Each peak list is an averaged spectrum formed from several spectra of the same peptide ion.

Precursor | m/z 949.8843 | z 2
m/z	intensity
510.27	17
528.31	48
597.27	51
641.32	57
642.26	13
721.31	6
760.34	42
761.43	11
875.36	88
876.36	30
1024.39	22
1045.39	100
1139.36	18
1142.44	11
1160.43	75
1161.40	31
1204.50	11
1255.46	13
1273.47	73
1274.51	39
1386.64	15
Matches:
#1 TDS(ph)EILDGLDYSEM(ox)SK: 55%
#2 T(ph)DSEILDGLDYSEM(ox)SK: 45%
Ion assignments (first sequence):
- 510.27: y4
- 597.27: y5
- 760.34: y6
- 875.36: y7
- 1045.39: y9
- 1160.43: y10
- 1273.47: y11
- 1386.64: y12
- 1024.39: b9
- 1139.36: b10
- 1142.44: y10-H2O
- 1255.46: y11-H2O
- 528.31: b5-H3PO4
- 641.32: b6-H3PO4
- 721.31: b6-H2O
- 1204.50: b11-H3PO4
- 642.26: b6-H3PO4 isotope
- 761.43: y6 isotope
- 876.36: y7 isotope
- 1161.40: y10 isotope
- 1274.51: y11 isotope

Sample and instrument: Material from Plasmodium falciparum was analysed. MS/MS fragmentation: CID. Fragment masses are of low resolution, good to about 0.5 m/z.